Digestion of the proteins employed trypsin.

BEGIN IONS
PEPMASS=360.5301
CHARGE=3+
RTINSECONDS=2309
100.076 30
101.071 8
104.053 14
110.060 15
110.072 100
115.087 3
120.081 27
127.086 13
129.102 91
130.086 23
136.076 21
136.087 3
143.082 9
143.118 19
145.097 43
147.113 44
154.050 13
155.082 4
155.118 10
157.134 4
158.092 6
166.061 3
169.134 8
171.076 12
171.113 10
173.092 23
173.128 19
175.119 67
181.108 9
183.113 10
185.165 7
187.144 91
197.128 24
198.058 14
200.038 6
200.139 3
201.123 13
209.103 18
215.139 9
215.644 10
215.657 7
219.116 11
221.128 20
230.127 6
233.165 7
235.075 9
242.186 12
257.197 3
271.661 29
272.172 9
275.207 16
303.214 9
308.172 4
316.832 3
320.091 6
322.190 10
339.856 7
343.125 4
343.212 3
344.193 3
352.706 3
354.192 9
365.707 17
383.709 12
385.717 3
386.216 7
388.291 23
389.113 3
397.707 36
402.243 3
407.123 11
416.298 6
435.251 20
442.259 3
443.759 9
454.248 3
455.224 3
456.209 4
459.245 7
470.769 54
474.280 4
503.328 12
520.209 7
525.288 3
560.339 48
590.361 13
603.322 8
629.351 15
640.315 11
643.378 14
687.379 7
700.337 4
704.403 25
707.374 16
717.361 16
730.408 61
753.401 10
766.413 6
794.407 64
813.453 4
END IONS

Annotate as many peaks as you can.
{"y1": 147.11, "y2": 275.21, "y3": 388.29, "y5": 560.34, "y6": 707.37, "y6 2+": 354.19, "y7": 794.41, "y7 2+": 397.71, "y8 2+": 454.25, "b2": 173.09, "y1-H2O": 129.10, "y1-NH3": 130.09, "y2-H2O": 257.20, "y6-CH4SO": 643.38, "y6-CH4SO 2+": 322.19, "y7-CH4SO": 730.41, "y7-CH4SO 2+": 365.71, "b2-H2O": 155.08, "a2": 145.10, "internal M(+15.99)GD": 320.09, "internal SM(+15.99)GD": 407.12, "imm(M)": 104.05}

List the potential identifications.
ATISM(+15.99)GDLKK
Certainty: 99%

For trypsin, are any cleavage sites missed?
1 skipped, after K9.